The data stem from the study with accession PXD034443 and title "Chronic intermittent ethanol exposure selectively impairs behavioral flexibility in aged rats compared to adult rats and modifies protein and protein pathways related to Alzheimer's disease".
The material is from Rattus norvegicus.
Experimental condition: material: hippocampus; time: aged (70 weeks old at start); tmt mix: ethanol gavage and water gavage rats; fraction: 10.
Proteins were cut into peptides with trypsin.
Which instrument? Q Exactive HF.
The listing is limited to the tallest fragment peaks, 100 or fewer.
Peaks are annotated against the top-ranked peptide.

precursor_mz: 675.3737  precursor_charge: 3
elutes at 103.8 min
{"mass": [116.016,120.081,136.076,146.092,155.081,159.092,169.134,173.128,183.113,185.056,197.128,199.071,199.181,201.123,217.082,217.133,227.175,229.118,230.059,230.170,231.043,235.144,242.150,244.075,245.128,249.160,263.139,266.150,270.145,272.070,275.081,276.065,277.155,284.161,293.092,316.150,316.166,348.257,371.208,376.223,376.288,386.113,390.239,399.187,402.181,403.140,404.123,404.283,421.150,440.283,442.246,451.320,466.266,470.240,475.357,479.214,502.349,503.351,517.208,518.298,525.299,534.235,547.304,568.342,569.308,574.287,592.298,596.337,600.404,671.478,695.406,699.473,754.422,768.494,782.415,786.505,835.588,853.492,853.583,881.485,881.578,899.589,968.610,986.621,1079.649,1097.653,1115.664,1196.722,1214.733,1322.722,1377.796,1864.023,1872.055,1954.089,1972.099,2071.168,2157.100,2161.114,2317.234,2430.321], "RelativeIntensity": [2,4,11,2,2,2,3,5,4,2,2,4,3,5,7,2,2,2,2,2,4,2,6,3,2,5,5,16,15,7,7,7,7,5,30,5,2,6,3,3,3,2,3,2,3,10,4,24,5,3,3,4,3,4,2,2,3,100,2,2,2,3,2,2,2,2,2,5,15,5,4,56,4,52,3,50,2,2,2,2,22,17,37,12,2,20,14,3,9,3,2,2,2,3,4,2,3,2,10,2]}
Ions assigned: y2 +C[+57.0215]N 293.092; y3 +Q 421.150; y4 +L 534.235; b1 +[+304.2071]-V 404.283; b2 +V 503.351; b3 +P 600.404; b4 +V 699.473; b5 +S 786.505; b6 +L 899.589; b7 +S 986.621; b8 +E 1115.664; b9 +V 1214.733; b10 +Y 1377.796; y2-H2O 275.081; y2-NH3 276.065; y3-H2O 403.140; y3-NH3 404.123; y4-NH3 517.208; b5-H2O 768.494; b6-H2O 881.578; b7-H2O 968.610; b8-H2O 1097.653; b9-H2O 1196.722; a1 376.288; a2 475.357; a4 671.478; internal-VP-CO 169.134; internal-SL-CO 173.128; internal-SL-H2O 183.113; internal-VP 197.128; internal-SE-H2O 199.071; internal-LL-CO 199.181; internal-SL 201.123; internal-SE 217.082; internal-LL 227.175; internal-EV 229.118; internal-VY-CO 235.144; internal-LQ 242.150; internal-YL-CO 249.160; internal-VY 263.139; internal-PVS-H2O 266.150; internal-YL 277.155; internal-PVS 284.161; internal-SEV 316.150; internal-VYL 376.223; internal-YLL 390.239; internal-LQC[+57.0215] 402.181; internal-SEVY 479.214; internal-YLLQ 518.298; imm. Y 136.076
Best hit: [+304.2071]-VVPVSLSEVYLLQC[+57.0215]N (almost certain, 99%)
Molecular formula: C85[13C]7H151N19[15N]2O27S
Theoretical neutral mass: 2023.0985 Da
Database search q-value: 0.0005
From protein: Protein TANC2 (Tanc2, F1LTE0)
Residues: 678-692
Neutral mass: 2023.099 Da
Cleavage: one end was not made by the enzyme
Order taken from the database: C14-N15